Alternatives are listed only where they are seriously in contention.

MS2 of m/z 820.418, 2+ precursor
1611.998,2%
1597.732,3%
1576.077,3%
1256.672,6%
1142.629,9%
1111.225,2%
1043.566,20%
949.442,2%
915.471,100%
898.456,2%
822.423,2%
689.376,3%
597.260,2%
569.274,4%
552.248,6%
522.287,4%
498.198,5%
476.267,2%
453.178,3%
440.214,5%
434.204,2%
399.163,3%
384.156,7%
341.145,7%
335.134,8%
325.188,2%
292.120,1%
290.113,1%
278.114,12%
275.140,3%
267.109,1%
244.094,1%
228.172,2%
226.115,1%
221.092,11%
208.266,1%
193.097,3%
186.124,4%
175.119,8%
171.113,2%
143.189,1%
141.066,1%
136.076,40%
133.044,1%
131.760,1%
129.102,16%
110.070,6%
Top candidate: YGYNVKPENVIGMR (prob. 0.99)
Elemental formula: C73H114N20O21S
Share of listed intensity explained: 77%
Bond coverage: 8 of 13
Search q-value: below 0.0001
From protein: phosphoserine phosphatase (FUT82_00625, A0A0B7GUH7)
Neutral mass: 1638.821 Da
Order taken from the database: Y1-G2, P7-E8, N9-V10, I11-M13
Annotated peaks: Imm-Y at 136.076 | int. IG at 171.113 | y1 at 175.119 | a2 at 193.097 | b2 at 221.092 | int. VK at 228.172 | int. EN at 244.094 | int. YN at 278.114 | int. GYN at 335.134 | int. PEN at 341.145 | b3 at 384.156 | int. GYNV at 434.204 | int. PENV at 440.214 | y4 at 476.267 | b4 at 498.198 | y9++ at 522.287 | y6 at 689.376 | y8 at 915.471 | y9 at 1043.566 | y10 at 1142.629 | y11 at 1256.672

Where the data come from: Recorded for this sample: material: cell pellet. Proteolytic enzyme: trypsin. The experiment used Q Exactive as its mass spectrometer.